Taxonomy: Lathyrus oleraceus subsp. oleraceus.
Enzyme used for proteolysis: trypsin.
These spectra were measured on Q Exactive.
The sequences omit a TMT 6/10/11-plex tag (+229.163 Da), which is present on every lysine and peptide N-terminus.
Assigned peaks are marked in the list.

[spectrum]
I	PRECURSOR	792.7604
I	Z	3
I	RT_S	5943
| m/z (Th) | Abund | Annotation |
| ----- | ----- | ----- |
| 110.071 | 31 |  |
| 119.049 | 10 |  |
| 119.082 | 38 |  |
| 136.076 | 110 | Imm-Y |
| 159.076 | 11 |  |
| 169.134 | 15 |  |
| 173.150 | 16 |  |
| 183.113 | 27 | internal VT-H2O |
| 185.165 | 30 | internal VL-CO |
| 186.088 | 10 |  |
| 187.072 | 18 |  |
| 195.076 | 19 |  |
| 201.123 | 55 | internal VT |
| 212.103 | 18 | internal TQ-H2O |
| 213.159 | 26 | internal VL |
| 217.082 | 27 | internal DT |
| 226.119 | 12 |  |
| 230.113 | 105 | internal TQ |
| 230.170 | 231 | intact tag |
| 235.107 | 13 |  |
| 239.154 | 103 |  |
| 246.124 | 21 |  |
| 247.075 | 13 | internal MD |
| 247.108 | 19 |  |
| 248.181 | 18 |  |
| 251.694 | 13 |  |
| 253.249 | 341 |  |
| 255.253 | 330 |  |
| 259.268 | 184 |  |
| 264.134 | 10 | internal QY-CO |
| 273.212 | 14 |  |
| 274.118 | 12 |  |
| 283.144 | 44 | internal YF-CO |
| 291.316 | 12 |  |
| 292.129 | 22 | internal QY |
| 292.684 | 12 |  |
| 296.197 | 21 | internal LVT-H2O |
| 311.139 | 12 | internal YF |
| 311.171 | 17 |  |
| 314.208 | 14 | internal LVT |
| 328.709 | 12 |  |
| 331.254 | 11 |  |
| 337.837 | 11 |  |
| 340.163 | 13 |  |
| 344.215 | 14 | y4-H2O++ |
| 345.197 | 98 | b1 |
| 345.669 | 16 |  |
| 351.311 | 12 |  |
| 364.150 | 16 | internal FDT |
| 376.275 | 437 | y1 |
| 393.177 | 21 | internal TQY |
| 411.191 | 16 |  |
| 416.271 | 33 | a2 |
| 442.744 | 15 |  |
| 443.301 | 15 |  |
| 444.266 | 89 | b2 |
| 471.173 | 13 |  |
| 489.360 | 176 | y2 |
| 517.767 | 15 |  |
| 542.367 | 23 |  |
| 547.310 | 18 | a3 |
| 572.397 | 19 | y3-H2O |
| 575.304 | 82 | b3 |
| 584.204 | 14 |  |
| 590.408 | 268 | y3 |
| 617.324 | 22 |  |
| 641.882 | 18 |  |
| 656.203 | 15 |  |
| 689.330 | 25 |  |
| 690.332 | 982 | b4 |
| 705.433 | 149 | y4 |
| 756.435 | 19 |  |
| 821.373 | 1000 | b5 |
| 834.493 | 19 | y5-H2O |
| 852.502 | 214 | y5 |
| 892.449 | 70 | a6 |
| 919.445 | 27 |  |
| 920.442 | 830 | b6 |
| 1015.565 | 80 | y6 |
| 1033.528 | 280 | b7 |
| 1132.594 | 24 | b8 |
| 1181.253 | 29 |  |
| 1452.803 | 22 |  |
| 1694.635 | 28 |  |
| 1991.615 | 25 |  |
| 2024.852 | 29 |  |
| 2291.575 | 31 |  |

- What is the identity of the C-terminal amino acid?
  The residue is lysine (K).

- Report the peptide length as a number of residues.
  Peptide length = 16 residues.

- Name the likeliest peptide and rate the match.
  * DVMDMVLVTQYFDTLK (0.99)

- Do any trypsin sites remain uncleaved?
  No missed sites.

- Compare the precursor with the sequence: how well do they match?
  The calculated m/z is 792.7580, so the error is +3.0 ppm.

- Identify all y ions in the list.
  y1, y2, y3, y4, y5 and y6.